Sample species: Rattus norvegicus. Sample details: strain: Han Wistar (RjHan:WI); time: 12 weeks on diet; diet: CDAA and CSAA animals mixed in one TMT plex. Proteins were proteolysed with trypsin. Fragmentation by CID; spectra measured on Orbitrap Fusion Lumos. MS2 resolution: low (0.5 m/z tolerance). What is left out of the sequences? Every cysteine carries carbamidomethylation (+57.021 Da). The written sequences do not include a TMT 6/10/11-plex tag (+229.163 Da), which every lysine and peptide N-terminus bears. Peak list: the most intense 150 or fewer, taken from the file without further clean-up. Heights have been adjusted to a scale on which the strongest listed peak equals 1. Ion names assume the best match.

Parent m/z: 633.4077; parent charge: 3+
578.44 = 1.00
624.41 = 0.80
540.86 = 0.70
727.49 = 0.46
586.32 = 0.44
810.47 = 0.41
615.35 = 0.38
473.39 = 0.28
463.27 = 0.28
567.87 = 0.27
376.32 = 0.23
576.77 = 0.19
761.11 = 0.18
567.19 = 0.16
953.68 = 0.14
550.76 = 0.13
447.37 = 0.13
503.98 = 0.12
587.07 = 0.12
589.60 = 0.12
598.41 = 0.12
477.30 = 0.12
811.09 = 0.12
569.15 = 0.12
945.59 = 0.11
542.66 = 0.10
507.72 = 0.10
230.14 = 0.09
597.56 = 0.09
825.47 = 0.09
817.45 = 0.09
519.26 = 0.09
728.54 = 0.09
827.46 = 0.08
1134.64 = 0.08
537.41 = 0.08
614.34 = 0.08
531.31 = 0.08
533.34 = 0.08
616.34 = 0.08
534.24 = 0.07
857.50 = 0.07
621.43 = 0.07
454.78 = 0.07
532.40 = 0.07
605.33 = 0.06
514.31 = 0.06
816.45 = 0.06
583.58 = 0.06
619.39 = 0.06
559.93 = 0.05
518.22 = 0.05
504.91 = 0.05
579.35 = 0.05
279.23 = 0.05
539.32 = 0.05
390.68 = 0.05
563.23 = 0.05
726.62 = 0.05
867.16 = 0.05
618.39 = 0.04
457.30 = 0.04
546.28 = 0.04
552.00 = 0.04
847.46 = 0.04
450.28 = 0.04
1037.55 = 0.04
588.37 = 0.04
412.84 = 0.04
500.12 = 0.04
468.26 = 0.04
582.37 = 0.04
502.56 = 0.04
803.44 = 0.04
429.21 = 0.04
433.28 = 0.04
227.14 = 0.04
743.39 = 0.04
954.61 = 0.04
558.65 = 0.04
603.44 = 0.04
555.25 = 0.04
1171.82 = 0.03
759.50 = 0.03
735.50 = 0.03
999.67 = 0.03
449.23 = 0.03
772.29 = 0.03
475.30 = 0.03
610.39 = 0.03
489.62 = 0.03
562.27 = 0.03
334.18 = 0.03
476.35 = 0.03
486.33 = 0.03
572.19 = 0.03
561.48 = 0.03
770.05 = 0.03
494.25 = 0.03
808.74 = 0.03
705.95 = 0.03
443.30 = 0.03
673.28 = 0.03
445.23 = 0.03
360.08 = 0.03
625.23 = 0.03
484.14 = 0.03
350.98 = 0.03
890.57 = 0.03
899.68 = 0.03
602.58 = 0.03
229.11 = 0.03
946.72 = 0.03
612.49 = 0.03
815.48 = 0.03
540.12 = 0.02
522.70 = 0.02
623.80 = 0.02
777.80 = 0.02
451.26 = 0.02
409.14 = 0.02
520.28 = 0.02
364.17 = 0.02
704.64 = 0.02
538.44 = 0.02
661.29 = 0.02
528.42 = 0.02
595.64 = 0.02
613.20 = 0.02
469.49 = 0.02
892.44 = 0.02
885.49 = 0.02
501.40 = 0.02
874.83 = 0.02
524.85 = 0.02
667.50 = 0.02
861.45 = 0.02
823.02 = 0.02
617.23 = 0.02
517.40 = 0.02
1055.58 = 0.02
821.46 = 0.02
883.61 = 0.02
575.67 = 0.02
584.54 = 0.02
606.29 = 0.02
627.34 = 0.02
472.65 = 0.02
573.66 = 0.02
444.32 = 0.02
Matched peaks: [(279.23, "y(2) +IF"), (735.50, "y(4) +KV"), (945.59, "y(6) +PL"), (1171.82, "y(8) +PE"), (586.32, "y(8)²⁺"), (501.40, "b(3) +LSA"), (614.34, "b(4) +L"), (727.49, "b(5) +L"), (953.68, "b(7) +PE"), (477.30, "b(7)²⁺"), (761.11, "b(10)²⁺ +PLK"), (810.47, "b(11)²⁺ +V"), (473.39, "y(6)²⁺ or a(3)"), (728.54, "b(5) iso1"), (946.72, "y(6) iso1"), (954.61, "b(7) iso1")]
Candidates:
1. LSALLPEPLKVIF (0.99)
Elemental formula: C87[13C]8H158N16[15N]2O21; Theoretical neutral mass: 1897.2058 Da; Mass error: -2.4 ppm; Explained intensity: 21%; Backbone bonds with an ion: 7 of 12; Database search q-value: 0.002; Source protein: Alanine--glyoxylate aminotransferase 2, mitochondrial (Agxt2, Q64565); Protein's organism: Rattus norvegicus; Order taken from the database: L1-A3, P6-E7, P8-L9, I12-F13